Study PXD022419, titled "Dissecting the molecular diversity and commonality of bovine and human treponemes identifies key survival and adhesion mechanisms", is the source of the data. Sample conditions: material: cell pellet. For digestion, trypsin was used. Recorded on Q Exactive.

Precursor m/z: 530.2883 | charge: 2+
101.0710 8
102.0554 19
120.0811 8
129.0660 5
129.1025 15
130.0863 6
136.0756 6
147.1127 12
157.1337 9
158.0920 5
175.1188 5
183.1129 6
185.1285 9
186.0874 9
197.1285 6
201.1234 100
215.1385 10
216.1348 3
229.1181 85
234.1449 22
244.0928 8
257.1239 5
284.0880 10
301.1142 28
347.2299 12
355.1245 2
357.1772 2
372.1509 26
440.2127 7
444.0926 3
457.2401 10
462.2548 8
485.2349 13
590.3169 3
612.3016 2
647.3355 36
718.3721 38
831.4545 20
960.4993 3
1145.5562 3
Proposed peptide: VELAGQDISK, near certain, 99%
Theoretical neutral mass: 1058.5608 Da; Precursor error: +1.2 ppm; Bond coverage: 9 of 9; Precursor neutral mass: 1058.562 Da; Residues whose order the peaks leave open: none
Interpreted peaks:
Q immonium: 101.0710
E immonium: 102.0554
int(AG): 129.0660
y1-H2O: 129.1025
y1-NH3: 130.0863
y1: 147.1127
int(LA-CO): 157.1337
int(GQ-CO): 158.0920
int(LA): 185.1285
int(GQ): 186.0874
a2: 201.1234
y2-H2O: 216.1348
b2: 229.1181
y2: 234.1449
int(QD): 244.0928
int(AGQ): 257.1239
int(GQD): 301.1142
y3: 347.2299
int(QDI): 357.1772
int(AGQD): 372.1509
y4: 462.2548
y5: 590.3169
y6: 647.3355
y7: 718.3721
y8: 831.4545
y9: 960.4993